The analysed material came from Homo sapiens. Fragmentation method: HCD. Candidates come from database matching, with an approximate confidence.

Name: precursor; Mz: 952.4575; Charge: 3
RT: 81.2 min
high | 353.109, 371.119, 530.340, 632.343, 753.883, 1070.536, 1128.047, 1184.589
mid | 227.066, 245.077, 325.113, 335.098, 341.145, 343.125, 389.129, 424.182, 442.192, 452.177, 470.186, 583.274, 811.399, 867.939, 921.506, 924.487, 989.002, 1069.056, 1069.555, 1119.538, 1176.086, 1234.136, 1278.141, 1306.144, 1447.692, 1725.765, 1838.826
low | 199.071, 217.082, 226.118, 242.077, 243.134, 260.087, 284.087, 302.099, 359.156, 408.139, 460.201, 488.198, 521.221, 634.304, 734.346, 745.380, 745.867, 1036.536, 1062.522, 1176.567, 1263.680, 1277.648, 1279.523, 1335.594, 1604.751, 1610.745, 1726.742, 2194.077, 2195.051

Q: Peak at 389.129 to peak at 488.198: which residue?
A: Observed 99.069, residue mass 99.068, matched to valine (V).

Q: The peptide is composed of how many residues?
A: It contains 25 residues.

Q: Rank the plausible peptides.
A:
#1 EDGSVIDYELIDQDARDLYDAGVKR | 0.99

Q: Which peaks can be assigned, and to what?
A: 530.34 y5, 921.51 y8, 1036.54 y9, 1263.68 y11, 632.34 y11++, 753.88 y13++, 811.40 y14++, 867.94 y15++, 924.49 y16++, 989.00 y17++, 1070.54 y18++, 1128.05 y19++, 1184.59 y20++, 1234.14 y21++, 1277.65 y22++, 1306.14 y23++, 245.08 b2, 302.10 b3, 389.13 b4, 488.20 b5, 745.38 y13-NH3++, 1604.75 y14-NH3, 1119.54 y19-NH3++, 1176.09 y20-NH3++, 227.07 b2-H2O, 284.09 b3-H2O, 371.12 b4-H2O, 470.19 b5-H2O, 583.27 b6-H2O, 217.08 a2, 460.20 a5, 242.08 DGS-H2O internal, 243.13 EL internal, 260.09 DGS internal, 359.16 DGSV internal, 408.14 DYE internal, 521.22 IDYE internal, 1278.14 y22++ 13C

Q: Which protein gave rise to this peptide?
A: Annexin A2 (ANXA2, P07355), residues 181 to 205.

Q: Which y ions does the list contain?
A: y5, y8, y9, y11, y13, y14, y15, y16, y17, y18, y19, y20, y21, y22 and y23.

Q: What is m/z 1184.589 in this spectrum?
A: At m/z 1184.589: y20++, corresponding to the last 20 residues (IDYELIDQDARDLYDAGVKR), charge 2+.

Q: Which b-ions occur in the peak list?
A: b2, b3, b4 and b5.